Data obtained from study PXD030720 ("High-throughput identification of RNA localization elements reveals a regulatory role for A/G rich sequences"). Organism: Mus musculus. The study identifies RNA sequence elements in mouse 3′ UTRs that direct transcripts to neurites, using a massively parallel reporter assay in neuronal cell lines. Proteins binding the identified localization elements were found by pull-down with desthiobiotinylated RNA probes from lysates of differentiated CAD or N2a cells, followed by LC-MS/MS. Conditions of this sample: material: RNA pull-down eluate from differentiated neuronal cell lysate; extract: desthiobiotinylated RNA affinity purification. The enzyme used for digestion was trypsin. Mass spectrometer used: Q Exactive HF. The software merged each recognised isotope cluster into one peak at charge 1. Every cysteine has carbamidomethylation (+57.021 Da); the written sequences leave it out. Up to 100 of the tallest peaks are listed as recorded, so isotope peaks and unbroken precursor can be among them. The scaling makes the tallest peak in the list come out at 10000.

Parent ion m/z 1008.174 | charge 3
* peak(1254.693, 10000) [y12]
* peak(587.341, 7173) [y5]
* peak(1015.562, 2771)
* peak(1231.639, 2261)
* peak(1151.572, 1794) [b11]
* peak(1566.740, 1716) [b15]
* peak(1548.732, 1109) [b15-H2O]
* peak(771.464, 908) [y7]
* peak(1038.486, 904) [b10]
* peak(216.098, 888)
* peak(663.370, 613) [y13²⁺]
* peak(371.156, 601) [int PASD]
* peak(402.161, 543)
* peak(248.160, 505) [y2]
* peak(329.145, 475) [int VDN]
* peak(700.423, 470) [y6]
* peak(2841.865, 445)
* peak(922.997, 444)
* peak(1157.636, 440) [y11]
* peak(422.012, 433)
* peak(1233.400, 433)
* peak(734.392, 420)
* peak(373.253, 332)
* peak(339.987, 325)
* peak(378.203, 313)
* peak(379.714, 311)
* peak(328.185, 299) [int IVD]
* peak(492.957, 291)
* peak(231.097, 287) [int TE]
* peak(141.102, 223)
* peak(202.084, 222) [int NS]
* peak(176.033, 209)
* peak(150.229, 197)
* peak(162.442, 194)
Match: NADLHSGTELIVDNSMAPASDLALPLETK
Match probability: 0.90
Could also be: none found
Elemental formula: C129H212N34O47S; Calculated mass: 3021.4965 Da; Explained intensity: 71%; Bonds covered: 10 of 28; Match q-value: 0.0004; From protein: Microtubule-associated protein 4 (Map4, P27546); Protein positions: 529-557; Protein's organism: Mus musculus; Observed mass: 3021.500 Da; Residues the ladder does not order: N1-L10, V12-S15, A19-L22, P25-E27, T28-K29